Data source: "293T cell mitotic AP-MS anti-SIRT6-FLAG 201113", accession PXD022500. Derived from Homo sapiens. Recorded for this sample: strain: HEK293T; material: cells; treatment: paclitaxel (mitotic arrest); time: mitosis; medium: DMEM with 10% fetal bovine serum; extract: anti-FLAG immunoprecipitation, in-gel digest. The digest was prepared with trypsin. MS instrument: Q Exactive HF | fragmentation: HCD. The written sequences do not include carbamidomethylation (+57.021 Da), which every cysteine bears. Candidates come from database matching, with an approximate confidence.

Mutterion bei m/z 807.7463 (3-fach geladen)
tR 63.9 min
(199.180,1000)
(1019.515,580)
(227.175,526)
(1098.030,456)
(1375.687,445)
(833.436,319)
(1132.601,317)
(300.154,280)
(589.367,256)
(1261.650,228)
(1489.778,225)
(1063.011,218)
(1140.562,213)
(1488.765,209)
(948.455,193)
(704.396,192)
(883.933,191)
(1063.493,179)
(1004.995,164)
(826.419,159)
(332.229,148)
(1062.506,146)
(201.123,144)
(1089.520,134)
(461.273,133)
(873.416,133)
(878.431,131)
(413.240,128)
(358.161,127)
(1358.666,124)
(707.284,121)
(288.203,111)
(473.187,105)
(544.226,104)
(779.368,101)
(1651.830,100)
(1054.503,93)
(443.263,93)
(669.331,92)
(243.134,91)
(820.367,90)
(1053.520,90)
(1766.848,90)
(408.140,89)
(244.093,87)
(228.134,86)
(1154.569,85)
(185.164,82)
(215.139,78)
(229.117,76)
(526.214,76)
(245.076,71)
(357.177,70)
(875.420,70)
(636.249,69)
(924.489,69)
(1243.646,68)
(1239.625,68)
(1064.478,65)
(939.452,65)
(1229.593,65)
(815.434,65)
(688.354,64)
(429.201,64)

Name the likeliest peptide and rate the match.
1. ILADLEDYLNELWEDKEGKK (confidence 99%)

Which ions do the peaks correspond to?
a(2) 199.180, int DL-CO 201.123, int LE-CO 215.139, b(2) 227.175, int LN 228.134, int DL 229.117, int LE 243.134, int NE 244.093, int ED 245.076, int LAD 300.154, y(3) 332.229, int LNE 357.177, int DLE 358.161, int EDY 408.140, b(4) 413.240, int ADLE 429.201, y(4)-H2O 443.263, y(4) 461.273, int DLED 473.187, y(5) 589.367, y(6) 704.396, y(7)-H2O 815.434, y(13)^2 826.419, y(7) 833.436, y(14)-NH3^2 875.420, y(14)^2 883.933, y(15)-H2O^2 939.452, y(15)^2 948.455, y(16)^2 1004.995, y(8) 1019.515, y(17)^2 1062.506, y(17)^2+i 1063.011, y(18)-NH3^2 1089.520, y(18)^2 1098.030, y(9) 1132.601, y(19)^2 1154.569, y(10) 1261.650, y(11)-NH3 1358.666, y(11) 1375.687, y(12) 1488.765, y(12)+i 1489.778, y(13) 1651.830, y(14) 1766.848

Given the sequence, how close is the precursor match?
The calculated m/z is 807.7443, so the error is +2.5 ppm.

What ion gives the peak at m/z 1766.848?
You are looking at y(14) at m/z 1766.848, which corresponds to the last 14 residues (DYLNELWEDKEGKK), charge 1+.

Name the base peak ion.
m/z 199.180 is a(2): the first 2 residues (IL), charge 1+, minus CO.

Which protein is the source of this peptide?
Eukaryotic translation initiation factor 3 subunit C-like protein (EIF3CL, B5ME19), residues 109 to 128; it is shared, with other genes numbering 1.